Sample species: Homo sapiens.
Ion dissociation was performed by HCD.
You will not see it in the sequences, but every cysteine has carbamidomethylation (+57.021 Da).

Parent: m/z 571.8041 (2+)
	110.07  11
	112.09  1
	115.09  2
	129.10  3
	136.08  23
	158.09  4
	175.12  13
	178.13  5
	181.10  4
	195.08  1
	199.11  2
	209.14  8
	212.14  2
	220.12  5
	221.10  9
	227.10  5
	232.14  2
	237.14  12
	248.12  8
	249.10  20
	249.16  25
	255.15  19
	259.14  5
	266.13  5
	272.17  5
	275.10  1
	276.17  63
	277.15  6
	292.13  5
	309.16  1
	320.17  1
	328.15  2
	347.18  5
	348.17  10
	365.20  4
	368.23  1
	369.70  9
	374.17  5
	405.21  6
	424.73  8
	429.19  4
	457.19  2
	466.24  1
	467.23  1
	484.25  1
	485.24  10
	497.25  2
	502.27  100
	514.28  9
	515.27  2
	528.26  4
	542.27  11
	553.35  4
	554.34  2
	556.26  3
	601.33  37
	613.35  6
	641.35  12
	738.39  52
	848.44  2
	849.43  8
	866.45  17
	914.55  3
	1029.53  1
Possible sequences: {"LYQHVPETR": "very strong"}
Modifications: none
Theoretical neutral mass: 1141.5880 Da
Precursor mass error: +4.9 ppm
Share of listed intensity explained: 79%
Organism: Homo sapiens
Residues the ladder does not order: none
Ions assigned:
	110.07  11 <Imm-H>
	112.09  1 <Imm-R-NH3>
	115.09  2 <?>
	129.10  3 <?>
	136.08  23 <Imm-Y>
	158.09  4 <y1-NH3>
	175.12  13 <y1>
	178.13  5 <?>
	181.10  4 <?>
	195.08  1 <?>
	199.11  2 <PE-CO internal>
	209.14  8 <HV-CO internal>
	212.14  2 <?>
	220.12  5 <?>
	221.10  9 <?>
	227.10  5 <PE internal>
	232.14  2 <?>
	237.14  12 <HV internal>
	248.12  8 <?>
	249.10  20 <?>
	249.16  25 <a2>
	255.15  19 <?>
	259.14  5 <b2-H2O>
	266.13  5 <QH internal>
	272.17  5 <?>
	275.10  1 <?>
	276.17  63 <y2>
	277.15  6 <b2>
	292.13  5 <YQ internal>
	309.16  1 <?>
	320.17  1 <?>
	328.15  2 <PET internal>
	347.18  5 <?>
	348.17  10 <?>
	365.20  4 <QHV internal>
	368.23  1 <?>
	369.70  9 <b6^2>
	374.17  5 <?>
	405.21  6 <b3>
	424.73  8 <y7-H2O^2>
	429.19  4 <YQH internal>
	457.19  2 <?>
	466.24  1 <?>
	467.23  1 <?>
	484.25  1 <y4-H2O>
	485.24  10 <y4-NH3>
	497.25  2 <?>
	502.27  100 <y4>
	514.28  9 <a4>
	515.27  2 <y8^2>
	528.26  4 <YQHV internal>
	542.27  11 <b4>
	553.35  4 <?>
	554.34  2 <?>
	556.26  3 <?>
	601.33  37 <y5>
	613.35  6 <a5>
	641.35  12 <b5>
	738.39  52 <b6>
	848.44  2 <y7-H2O>
	849.43  8 <b7-H2O>
	866.45  17 <y7>
	914.55  3 <?>
	1029.53  1 <y8>